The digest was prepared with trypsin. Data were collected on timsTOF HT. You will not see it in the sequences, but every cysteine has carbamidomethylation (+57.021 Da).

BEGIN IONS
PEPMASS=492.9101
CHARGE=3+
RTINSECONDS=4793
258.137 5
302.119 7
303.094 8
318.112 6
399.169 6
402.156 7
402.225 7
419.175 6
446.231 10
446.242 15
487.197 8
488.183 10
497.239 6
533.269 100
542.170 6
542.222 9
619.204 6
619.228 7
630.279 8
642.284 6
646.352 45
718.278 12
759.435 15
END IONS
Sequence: DWEGMVLLSSSPR, probability 0.99
Modified residues: none
Molecular formula: C64H101N17O21S
Theoretical neutral mass: 1475.7079 Da
Precursor mass error: +0.4 ppm
Matched intensity: 69%
Backbone bonds with an ion: 7 of 12
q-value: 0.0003
Order not shown by the fragments: D1-W2, E3-G4, S10-R13
Peak labels:
ion	m/z
y4	446.231
y5	533.269
y6	646.352
y7	759.435
b2	302.119
b4	488.183
b5	619.228
b6	718.278
y5-H2O 2+	258.137
int. EGM	318.112